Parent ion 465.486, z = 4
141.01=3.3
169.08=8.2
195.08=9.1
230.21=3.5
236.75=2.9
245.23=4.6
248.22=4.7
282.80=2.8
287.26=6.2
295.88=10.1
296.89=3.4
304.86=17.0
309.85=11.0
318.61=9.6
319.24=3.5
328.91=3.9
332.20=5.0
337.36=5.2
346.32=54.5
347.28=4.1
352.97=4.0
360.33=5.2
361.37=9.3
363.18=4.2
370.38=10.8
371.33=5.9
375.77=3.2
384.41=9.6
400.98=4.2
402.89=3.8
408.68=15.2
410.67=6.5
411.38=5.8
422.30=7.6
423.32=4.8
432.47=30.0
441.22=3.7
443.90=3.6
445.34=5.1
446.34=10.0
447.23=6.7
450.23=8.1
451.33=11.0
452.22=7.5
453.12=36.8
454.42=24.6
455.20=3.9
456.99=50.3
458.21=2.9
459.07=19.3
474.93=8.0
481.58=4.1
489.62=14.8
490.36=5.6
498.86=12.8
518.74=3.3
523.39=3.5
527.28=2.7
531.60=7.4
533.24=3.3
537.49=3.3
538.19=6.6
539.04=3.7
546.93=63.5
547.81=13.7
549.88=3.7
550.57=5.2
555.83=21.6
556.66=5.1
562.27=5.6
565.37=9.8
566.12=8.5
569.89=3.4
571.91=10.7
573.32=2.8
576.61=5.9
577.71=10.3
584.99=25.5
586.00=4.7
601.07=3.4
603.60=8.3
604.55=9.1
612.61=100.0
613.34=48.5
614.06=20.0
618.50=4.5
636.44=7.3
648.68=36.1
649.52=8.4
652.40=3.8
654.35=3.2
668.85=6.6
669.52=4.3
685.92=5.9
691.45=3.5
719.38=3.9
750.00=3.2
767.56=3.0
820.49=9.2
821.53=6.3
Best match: GHKVTIMNDGDSDKLTK, 99%
Matched intensity: 38%
Backbone bonds with an ion: 11 of 16
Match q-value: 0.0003
Order not fixed by the main ion series: G1-H2, K3-V4, N8-D9, G10-D11, D13-K14
Matched peaks: y(2) = 248.22; y(3) = 361.37; y(5) = 604.55; y(6) = 691.45; y(6)²⁺ = 346.32; y(10)²⁺ = 546.93; y(11)²⁺ = 612.61; y(11)³⁺ = 408.68; y(12)³⁺ = 446.34; y(15)³⁺ = 555.83; b(2) = 195.08; b(4) = 422.30; b(5) = 523.39; b(6) = 636.44; b(6)²⁺ = 318.61; b(7) = 767.56; b(9)²⁺ = 498.86; b(11)²⁺ = 584.99; b(16)³⁺ = 571.91; y(8)²⁺ or b(8)-H2O²⁺ = 432.47

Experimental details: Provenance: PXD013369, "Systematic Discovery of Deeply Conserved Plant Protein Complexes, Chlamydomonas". Origin (species): Chlamydomonas reinhardtii. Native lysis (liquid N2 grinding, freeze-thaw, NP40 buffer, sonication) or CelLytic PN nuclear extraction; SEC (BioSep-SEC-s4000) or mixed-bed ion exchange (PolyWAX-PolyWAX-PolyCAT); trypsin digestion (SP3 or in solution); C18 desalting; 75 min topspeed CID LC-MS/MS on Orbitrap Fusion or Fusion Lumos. Sample details: run type: fraction series; strain: UTEX 2337 (cell wall-less); material: whole cells; extract: nuclear extract (CelLytic PN kit); method: size exclusion fractionation (BioSep-SEC-s4000), Orbitrap Fusion; fraction: 34. Enzymatic digestion was performed using trypsin. The fragment scans are low resolution (about ±0.5 m/z).